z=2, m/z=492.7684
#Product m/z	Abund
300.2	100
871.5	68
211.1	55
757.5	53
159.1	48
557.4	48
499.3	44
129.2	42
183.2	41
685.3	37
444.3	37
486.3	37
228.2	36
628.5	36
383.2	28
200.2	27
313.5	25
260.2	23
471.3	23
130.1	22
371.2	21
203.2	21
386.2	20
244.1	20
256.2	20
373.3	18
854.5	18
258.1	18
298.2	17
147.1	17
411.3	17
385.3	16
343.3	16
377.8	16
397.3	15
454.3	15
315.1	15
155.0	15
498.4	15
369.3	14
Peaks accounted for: y2 +LA 203.2; y3 +P 300.2; y4 +W 486.3; b2 +GA 129.2; b3 +A 200.2; b4 +W 386.2; b5 +L 499.3; b6 +W 685.3; a5 471.3; immonium W 159.1
Ranked matches:
  GAAWLWPLA 99%
Modified residues: none
Formula: C50H69N11O10
Monoisotopic mass: 983.5229 Da
Mass error: -0.6 ppm
Matched intensity: 34%
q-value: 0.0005
Order not shown by the fragments: G1-A2, L8-A9

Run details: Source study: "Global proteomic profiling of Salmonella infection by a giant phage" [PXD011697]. The sample analysed here came from Salmonella phage SPN3US. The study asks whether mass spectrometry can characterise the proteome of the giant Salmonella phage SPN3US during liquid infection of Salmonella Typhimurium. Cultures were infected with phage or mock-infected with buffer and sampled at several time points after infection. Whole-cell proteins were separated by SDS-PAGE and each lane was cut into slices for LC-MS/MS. Experimental condition: material: cells; medium: M9CA medium with glucose. Enzyme: trypsin. Instrument of acquisition: Orbitrap Fusion Lumos. MS2 resolution: low (0.5 m/z tolerance).